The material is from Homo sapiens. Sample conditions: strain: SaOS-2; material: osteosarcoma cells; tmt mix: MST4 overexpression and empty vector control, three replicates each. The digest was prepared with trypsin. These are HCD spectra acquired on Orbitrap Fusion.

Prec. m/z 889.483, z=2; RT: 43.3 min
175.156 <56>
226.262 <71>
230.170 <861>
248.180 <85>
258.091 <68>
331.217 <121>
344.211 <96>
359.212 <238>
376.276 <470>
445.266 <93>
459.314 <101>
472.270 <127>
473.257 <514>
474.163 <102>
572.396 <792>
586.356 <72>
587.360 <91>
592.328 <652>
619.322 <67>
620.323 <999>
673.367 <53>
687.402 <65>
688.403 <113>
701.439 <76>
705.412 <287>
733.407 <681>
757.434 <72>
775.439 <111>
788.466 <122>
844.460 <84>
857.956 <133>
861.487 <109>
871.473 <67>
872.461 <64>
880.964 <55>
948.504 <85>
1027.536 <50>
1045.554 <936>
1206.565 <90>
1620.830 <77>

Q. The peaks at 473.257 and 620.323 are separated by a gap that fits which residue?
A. Difference 147.066, in line with phenylalanine (F) (residue mass 147.068).

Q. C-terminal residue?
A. Lysine [K].

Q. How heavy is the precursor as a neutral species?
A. It comes to 1776.951 Da, via (m/z − 1.00728) × 2.

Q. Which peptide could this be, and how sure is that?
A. [+229.1629]-ENFIPC[+57.0215]SEPVK[+229.1629]
Est. probability: 99%

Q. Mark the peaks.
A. 376.28 y1, 572.40 y3, 701.44 y4, 788.47 y5, 948.50 y6, 1045.55 y7, 359.21 b1, 473.26 b2, 620.32 b3, 733.41 b4, 1206.57 b8, 1027.54 y7-H2O, 331.22 a1, 592.33 a3, 705.41 a4, 880.96 p-NH3²⁺, 258.09 int(PC[+57.0215]), 474.16 int(PC[+57.0215]SE), 230.17 cleaved tag